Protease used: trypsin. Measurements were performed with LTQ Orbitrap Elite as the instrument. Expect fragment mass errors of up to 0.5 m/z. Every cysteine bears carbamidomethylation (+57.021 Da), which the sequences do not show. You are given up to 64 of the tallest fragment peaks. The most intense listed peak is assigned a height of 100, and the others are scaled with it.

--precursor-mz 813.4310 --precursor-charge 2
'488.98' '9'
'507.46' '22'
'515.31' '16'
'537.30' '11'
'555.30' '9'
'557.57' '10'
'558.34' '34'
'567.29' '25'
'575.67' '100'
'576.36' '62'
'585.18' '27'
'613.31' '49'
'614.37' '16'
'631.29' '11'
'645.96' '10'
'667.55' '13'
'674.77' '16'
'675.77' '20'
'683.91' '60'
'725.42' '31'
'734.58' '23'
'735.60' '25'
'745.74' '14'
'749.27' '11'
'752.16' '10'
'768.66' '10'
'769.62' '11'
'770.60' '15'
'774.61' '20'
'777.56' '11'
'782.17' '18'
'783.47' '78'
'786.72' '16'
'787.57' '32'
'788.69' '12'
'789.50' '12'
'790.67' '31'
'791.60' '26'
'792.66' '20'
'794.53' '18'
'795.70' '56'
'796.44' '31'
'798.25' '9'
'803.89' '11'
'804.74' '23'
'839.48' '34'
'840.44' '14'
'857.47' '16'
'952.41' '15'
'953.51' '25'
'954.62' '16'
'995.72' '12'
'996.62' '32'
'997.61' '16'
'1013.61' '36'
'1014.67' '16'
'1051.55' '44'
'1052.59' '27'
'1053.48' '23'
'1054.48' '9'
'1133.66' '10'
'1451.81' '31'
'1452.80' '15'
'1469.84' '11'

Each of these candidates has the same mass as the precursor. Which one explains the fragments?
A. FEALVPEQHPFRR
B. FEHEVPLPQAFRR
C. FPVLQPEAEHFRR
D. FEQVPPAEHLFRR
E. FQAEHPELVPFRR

Candidate E.

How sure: confident
Matched peaks: 787.57 -> y(6), 1013.61 -> y(8), 507.46 -> y(8)²⁺, 613.31 -> b(5), 839.48 -> b(7), 952.41 -> b(8), 1051.55 -> b(9), 1451.81 -> b(12), 558.34 -> y(4)-NH3, 996.62 -> y(8)-NH3, 1133.66 -> y(9)-NH3, 804.74 -> prec-H2O²⁺, 614.37 -> b(5) M+1, 788.69 -> y(6) M+1, 840.44 -> b(7) M+1, 997.61 -> y(8)-NH3 M+1, 1014.67 -> y(8) M+1, 1052.59 -> b(9) M+1, 1452.80 -> b(12) M+1